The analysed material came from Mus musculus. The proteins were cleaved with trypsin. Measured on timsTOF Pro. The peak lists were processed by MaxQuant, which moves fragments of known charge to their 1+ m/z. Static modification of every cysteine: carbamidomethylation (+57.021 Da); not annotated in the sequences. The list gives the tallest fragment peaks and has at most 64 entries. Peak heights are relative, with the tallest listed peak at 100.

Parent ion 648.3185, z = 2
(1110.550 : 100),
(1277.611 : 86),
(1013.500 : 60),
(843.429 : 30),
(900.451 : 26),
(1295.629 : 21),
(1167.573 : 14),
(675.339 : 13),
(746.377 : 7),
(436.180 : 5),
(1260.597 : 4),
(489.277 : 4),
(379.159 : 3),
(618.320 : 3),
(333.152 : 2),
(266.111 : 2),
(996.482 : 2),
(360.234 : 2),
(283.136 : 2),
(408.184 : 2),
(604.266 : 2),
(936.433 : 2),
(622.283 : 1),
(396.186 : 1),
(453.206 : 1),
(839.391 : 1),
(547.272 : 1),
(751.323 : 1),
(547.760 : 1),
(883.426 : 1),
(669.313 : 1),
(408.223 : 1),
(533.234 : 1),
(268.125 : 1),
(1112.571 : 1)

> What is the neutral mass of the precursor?
In daltons, 1294.622, from (m/z − 1.00728) × 2.

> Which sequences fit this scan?
QGPPGPSGEEGKR - confident

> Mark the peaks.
{"b3-NH3": 266.111, "b3": 283.136, "y3": 360.234, "internal-PGPSG": 396.186, "y4": 489.277, "b7-NH3": 604.266, "y5": 618.320, "y6": 675.339, "y10": 1013.500, "y11": 1110.550, "y12": 1167.573, "p": 1295.629}

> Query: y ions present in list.
y3, y4, y5, y6, y10, y11 and y12.